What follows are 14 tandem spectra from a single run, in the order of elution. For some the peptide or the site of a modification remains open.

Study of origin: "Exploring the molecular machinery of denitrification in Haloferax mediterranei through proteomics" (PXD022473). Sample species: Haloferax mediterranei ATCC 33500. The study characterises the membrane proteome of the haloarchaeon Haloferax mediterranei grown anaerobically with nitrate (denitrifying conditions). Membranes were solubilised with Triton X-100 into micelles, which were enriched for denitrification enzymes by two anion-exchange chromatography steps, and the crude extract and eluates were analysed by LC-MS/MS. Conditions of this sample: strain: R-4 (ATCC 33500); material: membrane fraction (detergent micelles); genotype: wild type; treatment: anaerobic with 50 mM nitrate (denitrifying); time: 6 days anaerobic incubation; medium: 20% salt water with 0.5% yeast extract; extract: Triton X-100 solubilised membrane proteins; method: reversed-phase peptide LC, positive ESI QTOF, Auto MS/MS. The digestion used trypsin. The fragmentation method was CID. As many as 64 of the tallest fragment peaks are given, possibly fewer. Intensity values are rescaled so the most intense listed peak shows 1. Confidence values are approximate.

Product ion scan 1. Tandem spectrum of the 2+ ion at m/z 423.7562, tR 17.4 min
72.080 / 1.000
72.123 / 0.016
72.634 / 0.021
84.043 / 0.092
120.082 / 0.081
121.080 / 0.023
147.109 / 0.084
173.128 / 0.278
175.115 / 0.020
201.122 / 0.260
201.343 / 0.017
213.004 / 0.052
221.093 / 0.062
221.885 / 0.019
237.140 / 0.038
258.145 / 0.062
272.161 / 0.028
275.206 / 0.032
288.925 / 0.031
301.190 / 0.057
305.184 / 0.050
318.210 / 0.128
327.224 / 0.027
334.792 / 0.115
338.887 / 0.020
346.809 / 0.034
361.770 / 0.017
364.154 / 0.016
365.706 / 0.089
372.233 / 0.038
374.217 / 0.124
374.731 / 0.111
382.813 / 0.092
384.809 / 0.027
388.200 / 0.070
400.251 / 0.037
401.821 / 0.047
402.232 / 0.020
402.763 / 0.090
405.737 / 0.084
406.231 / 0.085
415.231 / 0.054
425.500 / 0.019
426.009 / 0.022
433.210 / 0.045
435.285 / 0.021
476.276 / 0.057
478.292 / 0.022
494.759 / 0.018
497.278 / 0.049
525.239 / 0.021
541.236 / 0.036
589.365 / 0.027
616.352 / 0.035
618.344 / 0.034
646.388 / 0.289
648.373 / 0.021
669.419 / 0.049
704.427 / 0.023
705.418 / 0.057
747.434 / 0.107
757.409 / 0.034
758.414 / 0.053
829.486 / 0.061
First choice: VTGLGTK(+43.01)K 0.55; or VTGLGTKK(+43.01) 0.35
Measured neutral mass: 845.498 Da
Fragment ions, taking the likeliest candidate:
72.080 imm. V
646.388 y6
173.128 a2
201.122 b2
318.210 y2
374.217 y7(2+)
747.434 y7
365.706 y7-NH3(2+)
258.145 b3
476.276 y4
301.190 y2-NH3
272.161 TGL internal
589.365 y5
402.232 y3-NH3

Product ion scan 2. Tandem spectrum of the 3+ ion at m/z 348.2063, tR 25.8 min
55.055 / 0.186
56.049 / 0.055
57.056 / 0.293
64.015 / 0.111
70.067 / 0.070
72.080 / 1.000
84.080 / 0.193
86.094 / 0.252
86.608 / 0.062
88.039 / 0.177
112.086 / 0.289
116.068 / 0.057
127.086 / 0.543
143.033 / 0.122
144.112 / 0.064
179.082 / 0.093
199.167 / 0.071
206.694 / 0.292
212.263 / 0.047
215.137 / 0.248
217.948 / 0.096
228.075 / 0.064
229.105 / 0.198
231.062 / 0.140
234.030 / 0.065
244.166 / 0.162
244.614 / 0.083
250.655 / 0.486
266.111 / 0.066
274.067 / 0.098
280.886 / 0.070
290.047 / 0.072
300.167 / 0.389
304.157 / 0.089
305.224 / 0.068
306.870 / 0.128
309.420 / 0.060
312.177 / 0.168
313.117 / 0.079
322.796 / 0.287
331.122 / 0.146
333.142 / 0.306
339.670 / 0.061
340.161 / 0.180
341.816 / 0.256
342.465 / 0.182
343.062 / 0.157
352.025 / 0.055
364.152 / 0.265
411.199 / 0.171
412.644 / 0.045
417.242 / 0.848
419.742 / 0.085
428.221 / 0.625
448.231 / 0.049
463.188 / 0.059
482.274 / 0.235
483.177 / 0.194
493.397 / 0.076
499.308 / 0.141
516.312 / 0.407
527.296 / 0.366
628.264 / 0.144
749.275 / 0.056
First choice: K(+43.01)QQVVIER 0.85; or other 0.15
PTMs: carbamylation on K1
Precursor error: +3.8 ppm
Measured neutral mass: 1041.597 Da
Fragment ions:
72.080 imm. V
417.242 y3
428.221 b3
516.312 y4
300.167 b2
527.296 b4
112.086 imm. R-NH3
86.094 imm. L/I
411.199 b3-NH3
304.157 y2
144.112 a1

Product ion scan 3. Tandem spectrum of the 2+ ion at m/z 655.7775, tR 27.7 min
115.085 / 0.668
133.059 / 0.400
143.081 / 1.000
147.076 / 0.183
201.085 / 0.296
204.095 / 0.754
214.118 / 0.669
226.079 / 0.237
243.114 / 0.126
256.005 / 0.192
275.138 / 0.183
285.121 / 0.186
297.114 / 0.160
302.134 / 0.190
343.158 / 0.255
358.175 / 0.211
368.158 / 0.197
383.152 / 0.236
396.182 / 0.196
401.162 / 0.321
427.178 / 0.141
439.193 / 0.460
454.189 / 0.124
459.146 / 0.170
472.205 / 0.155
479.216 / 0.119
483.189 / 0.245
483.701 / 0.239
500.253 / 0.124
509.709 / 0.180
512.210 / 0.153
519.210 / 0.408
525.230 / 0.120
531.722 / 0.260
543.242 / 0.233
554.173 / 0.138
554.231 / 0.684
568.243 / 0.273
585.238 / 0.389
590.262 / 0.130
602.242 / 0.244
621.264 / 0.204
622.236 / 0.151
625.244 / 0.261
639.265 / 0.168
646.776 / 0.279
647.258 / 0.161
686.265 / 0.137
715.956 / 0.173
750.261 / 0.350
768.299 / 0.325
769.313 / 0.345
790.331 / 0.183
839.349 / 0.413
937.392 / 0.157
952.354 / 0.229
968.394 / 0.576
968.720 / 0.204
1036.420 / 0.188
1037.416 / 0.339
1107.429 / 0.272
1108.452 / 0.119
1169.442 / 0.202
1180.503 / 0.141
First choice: unidentified
Measured neutral mass: 1309.540 Da

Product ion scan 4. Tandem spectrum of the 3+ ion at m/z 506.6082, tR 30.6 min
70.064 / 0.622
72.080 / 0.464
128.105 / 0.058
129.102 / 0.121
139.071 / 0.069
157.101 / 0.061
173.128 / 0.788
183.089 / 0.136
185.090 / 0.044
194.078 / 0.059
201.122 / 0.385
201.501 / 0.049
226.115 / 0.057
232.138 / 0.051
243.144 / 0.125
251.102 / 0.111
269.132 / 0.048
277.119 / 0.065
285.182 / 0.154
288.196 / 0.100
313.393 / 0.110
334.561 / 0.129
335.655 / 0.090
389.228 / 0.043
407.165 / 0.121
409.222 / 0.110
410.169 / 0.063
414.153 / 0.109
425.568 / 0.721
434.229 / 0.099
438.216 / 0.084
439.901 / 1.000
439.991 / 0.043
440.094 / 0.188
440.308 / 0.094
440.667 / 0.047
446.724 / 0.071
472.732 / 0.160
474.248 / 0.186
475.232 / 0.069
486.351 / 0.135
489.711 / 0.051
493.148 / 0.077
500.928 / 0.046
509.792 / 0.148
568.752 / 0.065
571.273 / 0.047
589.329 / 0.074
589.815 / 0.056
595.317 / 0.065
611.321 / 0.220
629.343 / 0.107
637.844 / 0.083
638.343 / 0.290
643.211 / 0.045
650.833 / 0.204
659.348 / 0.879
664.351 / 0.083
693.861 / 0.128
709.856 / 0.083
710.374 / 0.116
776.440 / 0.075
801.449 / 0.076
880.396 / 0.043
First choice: no reliable match
Measured neutral mass: 1516.803 Da

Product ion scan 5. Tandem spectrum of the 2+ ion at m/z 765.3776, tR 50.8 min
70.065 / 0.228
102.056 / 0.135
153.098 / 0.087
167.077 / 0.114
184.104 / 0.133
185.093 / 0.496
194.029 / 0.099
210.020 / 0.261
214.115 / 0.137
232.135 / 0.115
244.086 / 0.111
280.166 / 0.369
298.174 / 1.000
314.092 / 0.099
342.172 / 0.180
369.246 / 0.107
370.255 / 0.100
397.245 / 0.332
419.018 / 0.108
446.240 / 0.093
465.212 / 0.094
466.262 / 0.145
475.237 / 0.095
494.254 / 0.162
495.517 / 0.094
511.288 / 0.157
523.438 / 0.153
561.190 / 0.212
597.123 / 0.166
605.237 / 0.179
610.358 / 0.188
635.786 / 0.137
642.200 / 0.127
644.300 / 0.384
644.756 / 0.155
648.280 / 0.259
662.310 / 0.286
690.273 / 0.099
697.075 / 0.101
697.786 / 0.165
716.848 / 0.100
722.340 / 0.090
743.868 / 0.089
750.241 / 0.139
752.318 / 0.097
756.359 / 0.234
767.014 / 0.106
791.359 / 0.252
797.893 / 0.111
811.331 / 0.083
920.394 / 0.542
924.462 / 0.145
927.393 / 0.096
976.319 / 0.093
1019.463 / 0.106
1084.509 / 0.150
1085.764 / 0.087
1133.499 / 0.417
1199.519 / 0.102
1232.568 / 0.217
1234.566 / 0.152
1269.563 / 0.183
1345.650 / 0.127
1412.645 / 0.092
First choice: PSLVNVEETDDVGR 0.99
PTMs: none
Precursor error: +2.4 ppm
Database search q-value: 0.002
Measured neutral mass: 1528.741 Da
Fragment ions:
298.174 b3
920.394 y8
185.093 b2
1133.499 y10
644.300 y6-H2O
280.166 b3-H2O
397.245 b4
662.310 y6
791.359 y7
756.359 precursor-H2O(2+)
70.065 imm. P
1232.568 y11
610.358 b6
494.254 b5-NH3
511.288 b5
1084.509 b10
102.056 imm. E
1345.650 y12
1019.463 y9
716.848 y13(2+)
446.240 y4

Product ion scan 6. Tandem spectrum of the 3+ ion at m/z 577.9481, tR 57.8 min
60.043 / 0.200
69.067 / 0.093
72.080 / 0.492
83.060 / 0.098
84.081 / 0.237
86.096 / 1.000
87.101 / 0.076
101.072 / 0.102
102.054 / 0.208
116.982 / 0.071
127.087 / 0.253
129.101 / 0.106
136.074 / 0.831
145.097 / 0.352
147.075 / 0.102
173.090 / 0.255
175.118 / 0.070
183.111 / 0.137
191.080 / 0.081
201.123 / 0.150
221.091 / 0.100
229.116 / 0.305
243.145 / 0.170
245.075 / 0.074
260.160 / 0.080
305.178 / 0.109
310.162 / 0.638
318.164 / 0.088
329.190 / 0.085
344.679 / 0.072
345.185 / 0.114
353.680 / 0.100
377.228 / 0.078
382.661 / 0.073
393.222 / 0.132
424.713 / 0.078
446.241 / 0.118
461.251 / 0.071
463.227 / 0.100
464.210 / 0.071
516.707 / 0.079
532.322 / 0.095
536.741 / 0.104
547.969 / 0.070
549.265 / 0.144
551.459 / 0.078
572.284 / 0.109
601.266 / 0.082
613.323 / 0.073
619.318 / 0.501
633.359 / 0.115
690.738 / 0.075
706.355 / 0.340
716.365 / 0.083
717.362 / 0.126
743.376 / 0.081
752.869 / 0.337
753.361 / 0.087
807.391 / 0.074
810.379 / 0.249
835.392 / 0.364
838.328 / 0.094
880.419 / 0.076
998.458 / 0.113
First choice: TAGYAK(+43.01)VYESPEFAR 0.90
PTMs: carbamylation on K6
Precursor error: -2.3 ppm
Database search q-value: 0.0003
Measured neutral mass: 1730.822 Da
Fragment ions:
136.074 imm. Y
310.162 y5(2+)
619.318 y5
72.080 imm. V
835.392 y7
145.097 a2
706.355 y6
173.090 b2
102.054 imm. E
243.145 AK(+43.01) internal
549.265 y9(2+)
393.222 y3
717.362 b7-NH3
998.458 y8
221.091 GY internal
463.227 GYAK(+43.01) internal
353.680 y6(2+)
318.164 b6(2+)
716.365 b7-H2O
880.419 b8-NH3
807.391 y14-NH3(2+)
344.679 y6-H2O(2+)
464.210 b5
175.118 y1

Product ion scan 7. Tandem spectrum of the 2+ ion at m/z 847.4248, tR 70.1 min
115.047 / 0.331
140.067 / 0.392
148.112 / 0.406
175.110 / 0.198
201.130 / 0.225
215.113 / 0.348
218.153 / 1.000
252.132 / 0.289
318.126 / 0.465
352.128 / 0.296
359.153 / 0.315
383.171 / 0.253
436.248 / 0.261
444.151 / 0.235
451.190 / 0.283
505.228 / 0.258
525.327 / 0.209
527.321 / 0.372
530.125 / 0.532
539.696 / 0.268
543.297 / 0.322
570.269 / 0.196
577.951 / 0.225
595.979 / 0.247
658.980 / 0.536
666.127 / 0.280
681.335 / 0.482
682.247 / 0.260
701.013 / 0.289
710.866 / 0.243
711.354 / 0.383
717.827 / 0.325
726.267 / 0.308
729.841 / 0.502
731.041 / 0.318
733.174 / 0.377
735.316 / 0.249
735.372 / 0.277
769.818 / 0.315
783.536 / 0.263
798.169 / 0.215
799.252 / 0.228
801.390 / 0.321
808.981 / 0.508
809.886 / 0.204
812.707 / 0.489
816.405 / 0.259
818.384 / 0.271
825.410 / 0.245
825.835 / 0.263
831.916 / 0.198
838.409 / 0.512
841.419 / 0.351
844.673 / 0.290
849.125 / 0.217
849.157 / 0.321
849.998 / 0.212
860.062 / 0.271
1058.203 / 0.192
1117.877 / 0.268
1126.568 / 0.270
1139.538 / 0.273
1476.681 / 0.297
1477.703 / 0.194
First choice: no reliable match
Measured neutral mass: 1692.835 Da

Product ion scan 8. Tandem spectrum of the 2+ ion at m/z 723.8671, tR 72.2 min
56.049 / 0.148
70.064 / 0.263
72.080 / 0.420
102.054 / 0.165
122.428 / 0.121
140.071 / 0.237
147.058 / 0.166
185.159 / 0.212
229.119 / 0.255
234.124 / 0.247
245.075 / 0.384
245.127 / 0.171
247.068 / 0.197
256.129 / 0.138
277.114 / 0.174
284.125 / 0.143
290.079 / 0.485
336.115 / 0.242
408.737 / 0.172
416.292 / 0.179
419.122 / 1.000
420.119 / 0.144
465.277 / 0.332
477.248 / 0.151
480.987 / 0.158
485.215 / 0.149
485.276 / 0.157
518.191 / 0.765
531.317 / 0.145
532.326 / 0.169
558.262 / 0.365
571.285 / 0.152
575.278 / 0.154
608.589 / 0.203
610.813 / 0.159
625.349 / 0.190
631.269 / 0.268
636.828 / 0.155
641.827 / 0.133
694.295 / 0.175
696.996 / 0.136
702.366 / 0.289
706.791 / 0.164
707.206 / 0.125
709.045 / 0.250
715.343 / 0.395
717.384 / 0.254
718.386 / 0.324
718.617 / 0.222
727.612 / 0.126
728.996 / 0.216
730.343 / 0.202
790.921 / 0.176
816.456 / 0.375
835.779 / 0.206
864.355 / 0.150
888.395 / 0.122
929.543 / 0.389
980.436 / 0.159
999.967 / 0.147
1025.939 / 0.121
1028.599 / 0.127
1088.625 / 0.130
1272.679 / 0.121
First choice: (+43.01)-MDEVLVADDLRK 0.90
PTMs: carbamylation on the N-terminus
Precursor error: +0.8 ppm
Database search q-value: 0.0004
Measured neutral mass: 1445.720 Da
Fragment ions:
419.122 b3
518.191 b4
290.079 b2
72.080 imm. V
715.343 precursor-NH3(2+)
929.543 y8
816.456 y7
465.277 y8(2+)
631.269 b5
717.384 y6
730.343 b6
416.292 y3
408.737 y7(2+)
147.058 a1
102.054 imm. E
531.317 y4
1028.599 y9
1272.679 y11

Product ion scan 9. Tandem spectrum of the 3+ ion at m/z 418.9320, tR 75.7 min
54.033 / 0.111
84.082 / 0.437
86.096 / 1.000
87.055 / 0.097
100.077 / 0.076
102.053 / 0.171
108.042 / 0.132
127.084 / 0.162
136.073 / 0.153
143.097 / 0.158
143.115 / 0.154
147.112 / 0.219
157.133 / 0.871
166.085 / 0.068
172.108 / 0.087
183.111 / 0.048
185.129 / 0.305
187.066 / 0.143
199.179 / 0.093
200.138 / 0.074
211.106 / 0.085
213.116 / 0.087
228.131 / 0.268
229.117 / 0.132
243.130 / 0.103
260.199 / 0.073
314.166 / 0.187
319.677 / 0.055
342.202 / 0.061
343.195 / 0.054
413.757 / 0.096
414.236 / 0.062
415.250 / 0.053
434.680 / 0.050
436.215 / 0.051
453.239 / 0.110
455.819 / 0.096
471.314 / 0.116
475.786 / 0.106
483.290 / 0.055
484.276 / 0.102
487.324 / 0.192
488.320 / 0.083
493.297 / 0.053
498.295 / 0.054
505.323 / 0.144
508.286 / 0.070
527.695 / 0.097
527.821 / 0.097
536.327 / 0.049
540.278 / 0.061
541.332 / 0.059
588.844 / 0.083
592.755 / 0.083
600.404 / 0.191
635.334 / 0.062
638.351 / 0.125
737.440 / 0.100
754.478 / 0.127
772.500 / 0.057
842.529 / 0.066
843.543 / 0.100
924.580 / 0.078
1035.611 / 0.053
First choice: AIEVAK(+43.01)LNIIK 0.90
PTMs: carbamylation on K6
Precursor error: +2.7 ppm
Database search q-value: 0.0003
Measured neutral mass: 1253.774 Da
Fragment ions:
86.096 imm. L/I
157.133 a2
84.082 imm. K-NH3
185.129 b2
147.112 y1
487.324 y4
600.404 y5
314.166 b3
229.117 EV internal
754.478 y6-NH3
638.351 b6-NH3
471.314 y8(2+)
484.276 b5
87.055 imm. N
211.106 EV-H2O internal
924.580 y8-NH3
260.199 y2
342.202 IEV internal
319.677 b6-NH3(2+)
498.295 b9(2+)

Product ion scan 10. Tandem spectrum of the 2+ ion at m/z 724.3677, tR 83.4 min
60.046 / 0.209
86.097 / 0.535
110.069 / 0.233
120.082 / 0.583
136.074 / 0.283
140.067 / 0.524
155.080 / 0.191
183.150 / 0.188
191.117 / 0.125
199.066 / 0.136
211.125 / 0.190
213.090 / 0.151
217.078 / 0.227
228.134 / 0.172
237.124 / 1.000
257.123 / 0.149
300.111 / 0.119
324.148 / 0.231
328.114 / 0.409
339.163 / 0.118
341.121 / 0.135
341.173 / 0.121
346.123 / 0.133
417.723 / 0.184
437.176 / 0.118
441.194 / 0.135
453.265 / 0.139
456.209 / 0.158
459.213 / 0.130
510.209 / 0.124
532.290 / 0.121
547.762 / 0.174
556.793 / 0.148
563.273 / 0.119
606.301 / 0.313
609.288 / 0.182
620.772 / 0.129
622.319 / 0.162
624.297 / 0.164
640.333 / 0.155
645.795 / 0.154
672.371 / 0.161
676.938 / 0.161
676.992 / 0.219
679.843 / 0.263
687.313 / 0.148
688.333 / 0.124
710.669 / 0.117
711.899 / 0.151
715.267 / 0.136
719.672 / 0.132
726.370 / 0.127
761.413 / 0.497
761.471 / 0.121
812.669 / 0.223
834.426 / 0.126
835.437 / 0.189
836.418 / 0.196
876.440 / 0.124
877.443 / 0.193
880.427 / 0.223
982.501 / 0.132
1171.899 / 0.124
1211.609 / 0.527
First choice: ESELLDPDKLAFA 0.99
PTMs: none
Precursor error: -2.3 ppm
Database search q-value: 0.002
Measured neutral mass: 1446.721 Da
Fragment ions:
237.124 y2
120.082 imm. F
86.097 imm. L/I
1211.609 b11
761.413 y7
328.114 b3-H2O
606.301 b11(2+)
679.843 b12(2+)
217.078 b2
672.371 PDKLAF internal
456.209 DPDK internal
687.313 b6
441.194 b4-H2O
346.123 b3
459.213 b4
876.440 y8

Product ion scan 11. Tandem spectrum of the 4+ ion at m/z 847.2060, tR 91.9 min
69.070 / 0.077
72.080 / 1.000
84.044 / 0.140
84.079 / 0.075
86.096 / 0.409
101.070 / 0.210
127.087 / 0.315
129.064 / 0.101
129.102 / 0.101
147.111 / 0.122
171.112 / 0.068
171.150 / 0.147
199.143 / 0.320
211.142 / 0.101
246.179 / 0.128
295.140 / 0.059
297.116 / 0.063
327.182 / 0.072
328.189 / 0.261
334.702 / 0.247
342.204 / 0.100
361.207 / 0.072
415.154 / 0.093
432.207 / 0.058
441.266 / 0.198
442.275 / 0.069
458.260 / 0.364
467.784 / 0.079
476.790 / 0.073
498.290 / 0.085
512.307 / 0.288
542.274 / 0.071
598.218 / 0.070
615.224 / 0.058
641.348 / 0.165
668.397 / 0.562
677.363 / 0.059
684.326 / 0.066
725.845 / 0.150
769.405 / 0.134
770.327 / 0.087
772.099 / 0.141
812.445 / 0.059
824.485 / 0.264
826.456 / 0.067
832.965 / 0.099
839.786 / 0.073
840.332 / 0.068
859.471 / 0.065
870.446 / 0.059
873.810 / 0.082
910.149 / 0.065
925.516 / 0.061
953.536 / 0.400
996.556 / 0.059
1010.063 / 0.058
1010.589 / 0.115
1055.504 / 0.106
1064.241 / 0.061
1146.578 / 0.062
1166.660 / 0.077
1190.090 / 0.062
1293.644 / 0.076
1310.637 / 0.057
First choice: VVELAEQGNDPSQIGLALRDEGVK(+43.01)GVPIPDVK 0.85; or other 0.15
PTMs: carbamylation on K24
Precursor error: +1.8 ppm
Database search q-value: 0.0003
Measured neutral mass: 3384.795 Da
Fragment ions:
72.080 imm. V
668.397 y6
86.096 imm. L/I
953.536 y18(2+)
458.260 y4
199.143 b2
512.307 b5
824.485 y8
328.189 b3
334.702 y6(2+)
101.070 imm. Q
441.266 b4
641.348 b6
171.150 a2
84.044 imm. E-H2O
769.405 b7
246.179 y2
147.111 y1
1055.504 b10
211.142 PI internal
129.102 y1-H2O
342.204 VEL internal
832.965 y15(2+)
415.154 QGND internal
498.290 y9(2+)
84.079 imm. K-NH3
361.207 y3
171.112 IG internal
859.471 y16-H2O(2+)
1146.578 b22(2+)

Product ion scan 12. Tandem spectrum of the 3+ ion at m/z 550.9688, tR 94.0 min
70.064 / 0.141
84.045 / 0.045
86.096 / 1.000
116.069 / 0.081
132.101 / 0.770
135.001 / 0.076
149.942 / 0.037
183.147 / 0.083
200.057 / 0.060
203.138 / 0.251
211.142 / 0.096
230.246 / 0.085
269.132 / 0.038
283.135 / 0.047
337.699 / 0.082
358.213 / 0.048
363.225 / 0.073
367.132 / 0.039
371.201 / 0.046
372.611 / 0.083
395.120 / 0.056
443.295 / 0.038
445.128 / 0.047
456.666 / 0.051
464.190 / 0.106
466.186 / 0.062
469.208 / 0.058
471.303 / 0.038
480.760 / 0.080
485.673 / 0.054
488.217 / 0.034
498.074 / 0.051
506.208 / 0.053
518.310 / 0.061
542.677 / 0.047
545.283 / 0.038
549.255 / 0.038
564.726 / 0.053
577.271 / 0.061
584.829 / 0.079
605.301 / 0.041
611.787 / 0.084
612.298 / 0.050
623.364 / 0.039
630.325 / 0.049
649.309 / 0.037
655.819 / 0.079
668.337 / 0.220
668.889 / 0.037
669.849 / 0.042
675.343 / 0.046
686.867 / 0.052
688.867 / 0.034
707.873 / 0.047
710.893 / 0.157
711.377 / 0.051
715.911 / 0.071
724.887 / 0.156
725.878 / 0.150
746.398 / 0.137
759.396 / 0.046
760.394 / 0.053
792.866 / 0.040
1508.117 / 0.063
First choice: LPIFSGSGLPHNDLAL 0.70; or other 0.30
Measured neutral mass: 1649.885 Da
Fragment ions:
86.096 imm. L/I
132.101 y1
203.138 y2
668.337 b13(2+)
724.887 b14(2+)
70.064 imm. P
464.190 PHND internal
211.142 b2
183.147 a2
655.819 y13-NH3(2+)
577.271 PHNDL internal
760.394 b15(2+)
358.213 PIF internal
759.396 b8
367.132 HND internal
471.303 b4
545.283 y5

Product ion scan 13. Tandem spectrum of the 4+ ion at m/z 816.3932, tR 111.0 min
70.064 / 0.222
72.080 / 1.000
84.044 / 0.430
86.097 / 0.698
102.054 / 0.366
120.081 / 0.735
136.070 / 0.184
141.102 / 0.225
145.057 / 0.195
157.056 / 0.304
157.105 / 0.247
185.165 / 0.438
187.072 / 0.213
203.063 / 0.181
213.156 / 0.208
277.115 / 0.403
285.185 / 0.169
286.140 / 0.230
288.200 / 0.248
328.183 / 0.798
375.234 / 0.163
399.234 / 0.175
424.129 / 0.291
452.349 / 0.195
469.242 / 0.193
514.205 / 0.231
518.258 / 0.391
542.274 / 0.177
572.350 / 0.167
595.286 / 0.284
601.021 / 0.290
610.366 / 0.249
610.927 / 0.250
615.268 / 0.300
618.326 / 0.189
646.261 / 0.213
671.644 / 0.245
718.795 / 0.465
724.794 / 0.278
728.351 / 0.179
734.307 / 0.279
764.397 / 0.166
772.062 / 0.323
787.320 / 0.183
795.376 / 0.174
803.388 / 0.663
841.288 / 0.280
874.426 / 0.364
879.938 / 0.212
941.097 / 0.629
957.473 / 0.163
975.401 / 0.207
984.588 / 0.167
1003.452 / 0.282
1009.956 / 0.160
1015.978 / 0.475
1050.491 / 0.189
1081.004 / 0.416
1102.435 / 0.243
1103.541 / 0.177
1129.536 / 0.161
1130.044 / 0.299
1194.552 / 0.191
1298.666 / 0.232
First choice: VLDLPAEDTFESDADALREAVEAGEVDDLR as its M+2 isotope 0.90
PTMs: none
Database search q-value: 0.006
Measured neutral mass: 3261.544 Da (M+2 peak)
Fragment ions:
72.080 imm. V
328.183 b3
120.081 imm. F
86.097 imm. L/I
803.388 y7
1015.978 y19(2+)
185.165 a2
84.044 imm. E-H2O
518.258 y4
102.054 imm. E
874.426 y8
1130.044 b21(2+) M+1
1003.452 y9
288.200 y2
157.105 y1-H2O
70.064 imm. P
213.156 b2
728.351 y6-H2O
399.234 LRE internal
1129.536 b21(2+)

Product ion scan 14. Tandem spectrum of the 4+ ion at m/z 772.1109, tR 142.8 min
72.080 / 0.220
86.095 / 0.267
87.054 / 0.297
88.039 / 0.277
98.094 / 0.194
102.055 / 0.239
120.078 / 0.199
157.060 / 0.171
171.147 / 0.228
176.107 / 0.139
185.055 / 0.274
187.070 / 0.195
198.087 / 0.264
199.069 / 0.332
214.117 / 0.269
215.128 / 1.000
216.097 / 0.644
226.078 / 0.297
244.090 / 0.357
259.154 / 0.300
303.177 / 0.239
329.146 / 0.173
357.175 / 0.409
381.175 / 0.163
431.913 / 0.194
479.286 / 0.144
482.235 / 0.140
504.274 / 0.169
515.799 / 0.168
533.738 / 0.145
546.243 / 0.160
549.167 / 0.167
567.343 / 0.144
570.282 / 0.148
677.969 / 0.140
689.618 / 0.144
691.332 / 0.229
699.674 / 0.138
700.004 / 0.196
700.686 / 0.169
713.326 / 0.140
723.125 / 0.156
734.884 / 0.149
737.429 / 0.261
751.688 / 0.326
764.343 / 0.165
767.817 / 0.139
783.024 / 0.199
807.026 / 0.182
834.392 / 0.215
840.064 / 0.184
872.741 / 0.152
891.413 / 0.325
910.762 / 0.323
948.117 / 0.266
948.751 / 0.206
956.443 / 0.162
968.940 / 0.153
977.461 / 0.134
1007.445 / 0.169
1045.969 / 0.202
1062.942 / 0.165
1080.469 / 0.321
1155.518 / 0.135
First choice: NELNVVADAFTAGAVELIEEAGGSADLSER with a calcium ion in place of two protons (+37.947 Da); the site is not settled 0.40; or other 0.60
Measured neutral mass: 3084.414 Da
Fragment ions:
216.097 a2
357.175 b3
244.090 b2
891.413 y9
1080.469 y21(2+)
226.078 b2-H2O
87.054 a1
88.039 imm. D
86.095 imm. L/I
102.055 imm. E
72.080 imm. V
834.392 y8
120.078 imm. F
504.274 y4
956.443 y19(2+)
546.243 y11(2+)
570.282 b5